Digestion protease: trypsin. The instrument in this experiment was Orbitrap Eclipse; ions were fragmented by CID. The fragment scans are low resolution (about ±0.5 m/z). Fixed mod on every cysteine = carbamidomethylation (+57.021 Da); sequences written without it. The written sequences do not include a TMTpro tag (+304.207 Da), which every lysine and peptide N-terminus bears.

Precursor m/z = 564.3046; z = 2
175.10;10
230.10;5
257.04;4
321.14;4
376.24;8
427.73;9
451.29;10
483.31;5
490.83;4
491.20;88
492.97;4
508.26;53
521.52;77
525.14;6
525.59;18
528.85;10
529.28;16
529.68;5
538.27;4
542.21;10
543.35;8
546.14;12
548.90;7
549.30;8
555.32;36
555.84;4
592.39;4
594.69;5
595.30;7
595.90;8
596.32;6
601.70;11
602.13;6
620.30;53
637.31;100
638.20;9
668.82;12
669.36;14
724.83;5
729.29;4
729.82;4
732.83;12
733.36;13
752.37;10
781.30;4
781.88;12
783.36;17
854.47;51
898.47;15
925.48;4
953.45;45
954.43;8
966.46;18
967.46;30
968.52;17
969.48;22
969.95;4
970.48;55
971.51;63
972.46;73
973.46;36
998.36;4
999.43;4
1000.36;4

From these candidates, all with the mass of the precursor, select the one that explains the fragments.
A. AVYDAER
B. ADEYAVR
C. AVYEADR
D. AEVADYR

Choose B, ADEYAVR.

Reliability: 99%
Matched peaks: y1+ at 175.10 | y2-NH3+ at 257.04 | b1+ at 376.24 | b2+ at 491.20 | y4+ at 508.26 | precursor-H2O++ at 555.32 | a3+ at 592.39 | b3+ at 620.30 | y5+ at 637.31 | y5+ 13C at 638.20 | y6+ at 752.37 | b4+ at 783.36 | b5+ at 854.47 | a6+ at 925.48 | b6+ at 953.45 | b6+ 13C at 954.43